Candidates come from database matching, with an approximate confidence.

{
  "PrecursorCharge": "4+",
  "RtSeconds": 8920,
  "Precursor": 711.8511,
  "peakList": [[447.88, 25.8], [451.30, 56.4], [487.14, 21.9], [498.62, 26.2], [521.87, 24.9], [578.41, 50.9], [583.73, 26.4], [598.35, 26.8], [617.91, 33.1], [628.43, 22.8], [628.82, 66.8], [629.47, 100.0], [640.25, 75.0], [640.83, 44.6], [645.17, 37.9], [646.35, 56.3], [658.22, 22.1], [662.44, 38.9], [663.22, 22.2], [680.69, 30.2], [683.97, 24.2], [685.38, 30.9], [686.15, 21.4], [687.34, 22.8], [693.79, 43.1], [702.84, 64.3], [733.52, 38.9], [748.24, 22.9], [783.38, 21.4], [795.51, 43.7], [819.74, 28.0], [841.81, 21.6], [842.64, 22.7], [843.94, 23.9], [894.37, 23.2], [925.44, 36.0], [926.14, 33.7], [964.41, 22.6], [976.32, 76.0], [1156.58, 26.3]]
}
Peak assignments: 662.44 = y5 | 733.52 = y6 | 783.38 = y13(2+) | 925.44 = y16(2+) | 976.32 = y17(2+) | 795.51 = b4 | 894.37 = b5 | 447.88 = b5(2+) | 498.62 = b6(2+)
Interpretation: (+304.21)-VDEFVTGNLSFDQINQAFDLMH - fairly high, 90%
Modified residues: a TMTpro tag on the N-terminus
Chemical formula: C121[13C]7H191N29[15N]2O40S
Calculated mass: 2843.3761 Da
Mass error: -0.3 ppm
Intensity explained: 23%
Bond coverage: 6 of 21
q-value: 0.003
Protein match: Alcohol dehydrogenase class-3 (Adh5, P28474)
Organism: Mus musculus
Measured neutral mass: 2843.375 Da
Termini: one end was not made by the enzyme
Residues whose order the peaks leave open: V1-F4, G7-L9, S10-Q16, F18-H22

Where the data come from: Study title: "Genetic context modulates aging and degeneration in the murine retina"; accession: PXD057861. Derived from Mus musculus. Sample details: material: retina; mixed conditions: nine mouse strains at 4, 12 and 18 months, both sexes, plus pooled carrier channel. The digest was prepared with trypsin. The instrument was Orbitrap Eclipse, and the fragmentation method was CID. Low-resolution MS/MS; allow 0.5 m/z on fragment masses.